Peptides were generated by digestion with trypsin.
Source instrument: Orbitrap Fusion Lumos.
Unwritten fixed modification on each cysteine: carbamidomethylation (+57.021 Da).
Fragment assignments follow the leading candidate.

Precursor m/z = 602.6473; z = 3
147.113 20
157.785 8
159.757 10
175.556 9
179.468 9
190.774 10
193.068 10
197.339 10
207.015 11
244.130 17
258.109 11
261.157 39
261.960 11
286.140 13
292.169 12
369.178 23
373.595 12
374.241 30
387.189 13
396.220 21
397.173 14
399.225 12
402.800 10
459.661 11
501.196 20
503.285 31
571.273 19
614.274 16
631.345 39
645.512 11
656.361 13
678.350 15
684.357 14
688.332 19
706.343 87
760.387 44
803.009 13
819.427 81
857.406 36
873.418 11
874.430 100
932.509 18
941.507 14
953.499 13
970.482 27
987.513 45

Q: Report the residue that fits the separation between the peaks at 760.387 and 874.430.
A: Gap of 114.043 observed, consistent with residue mass 114.043 for asparagine (N).

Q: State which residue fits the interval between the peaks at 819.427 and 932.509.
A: Observed 113.082, residue mass 113.084, matched to leucine or isoleucine (L/I).

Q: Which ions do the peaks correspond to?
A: y1 +K = 147.113, y2 +N = 261.157, y3 +I = 374.241, y4 +E = 503.285, y5 +Q = 631.345, y6 +E = 760.387, y7 +N = 874.430, y8 +L = 987.513, b2 +YK = 292.169, b6 = 706.343, b7 +I = 819.427, b8 +L = 932.509, y2-17 = 244.130, y7-17 = 857.406, y8-17 = 970.482, b6-18 = 688.332, a6 = 678.350, internal EQ = 258.109, internal N(deam)GI = 286.140, internal N(deam)GII = 399.225, internal NEQE = 501.196

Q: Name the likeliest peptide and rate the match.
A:
1. YKEN(deam)GIILNEQEINK (prob. 0.95)

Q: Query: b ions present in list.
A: b2, b6, b7 and b8.